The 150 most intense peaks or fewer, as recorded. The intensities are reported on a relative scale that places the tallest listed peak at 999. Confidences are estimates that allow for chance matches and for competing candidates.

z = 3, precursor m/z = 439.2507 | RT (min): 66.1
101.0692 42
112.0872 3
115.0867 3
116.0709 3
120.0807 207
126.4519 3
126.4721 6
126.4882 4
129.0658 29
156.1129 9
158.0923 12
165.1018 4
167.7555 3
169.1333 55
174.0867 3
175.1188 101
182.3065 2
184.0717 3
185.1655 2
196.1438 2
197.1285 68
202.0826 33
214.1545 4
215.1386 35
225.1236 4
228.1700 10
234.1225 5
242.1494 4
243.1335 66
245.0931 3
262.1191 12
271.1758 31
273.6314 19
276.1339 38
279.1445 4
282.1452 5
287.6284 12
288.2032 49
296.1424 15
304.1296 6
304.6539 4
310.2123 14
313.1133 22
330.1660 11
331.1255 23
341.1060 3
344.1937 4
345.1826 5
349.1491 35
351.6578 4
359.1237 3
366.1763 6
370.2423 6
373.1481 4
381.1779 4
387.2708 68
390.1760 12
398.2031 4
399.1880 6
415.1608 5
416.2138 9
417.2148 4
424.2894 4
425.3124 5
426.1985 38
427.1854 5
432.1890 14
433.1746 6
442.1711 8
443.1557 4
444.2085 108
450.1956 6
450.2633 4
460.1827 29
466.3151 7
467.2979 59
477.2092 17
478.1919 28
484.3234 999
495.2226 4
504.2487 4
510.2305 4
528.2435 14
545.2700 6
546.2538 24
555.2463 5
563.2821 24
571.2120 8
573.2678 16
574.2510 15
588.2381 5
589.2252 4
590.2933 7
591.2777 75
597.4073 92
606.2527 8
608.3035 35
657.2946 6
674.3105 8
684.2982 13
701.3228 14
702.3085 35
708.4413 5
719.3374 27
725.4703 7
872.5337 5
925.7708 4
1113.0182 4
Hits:
* IESNFQIPVLR: firm
Elemental formula: C60H98N16O17
Monoisotopic mass: 1314.7296 Da
Mass error: +0.5 ppm
Share of listed intensity explained: 85%
Taxon: Sordaria macrospora
Precursor neutral mass: 1314.730 Da
Order not fixed by the main ion series: I1-E2
Fragment ions: 175.12 y1, 288.20 y2, 387.27 y3, 484.32 y4, 597.41 y5, 725.47 y6, 872.53 y7, 243.13 b2, 330.17 b3, 444.21 b4, 591.28 b5, 719.34 b6, 158.09 y1-NH3, 271.18 y2-NH3, 370.24 y3-NH3, 466.32 y4-H2O, 467.30 y4-NH3, 708.44 y6-NH3, 225.12 b2-H2O, 426.20 b4-H2O, 427.19 b4-NH3, 573.27 b5-H2O, 574.25 b5-NH3, 701.32 b6-H2O, 702.31 b6-NH3, 215.14 a2, 416.21 a4, 563.28 a5, 169.13 internal PV-CO, 174.09 internal SN-CO, 184.07 internal SN-H2O, 197.13 internal PV, 202.08 internal SN, 214.15 internal QI-CO, 234.12 internal NF-CO, 242.15 internal QI, 262.12 internal NF, 276.13 internal FQ, 310.21 internal IPV, 313.11 internal ESN-H2O, 331.13 internal ESN, 349.15 internal SNF, 390.18 internal NFQ, 477.21 internal SNFQ, 478.19 internal ESNF, 101.07 imm Q, 112.09 imm R-NH3, 120.08 imm F, 417.21 a4 13C

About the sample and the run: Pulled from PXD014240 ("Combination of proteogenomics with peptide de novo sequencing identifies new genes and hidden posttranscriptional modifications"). Sample from Sordaria macrospora. Sample conditions: strain: R19027 (wild type); genotype: wild type; genome: PRJNA391581; material: mycelium; time: 7 days; medium: BMM liquid medium; method: trypsin digestion, pH 8. Protease: trypsin.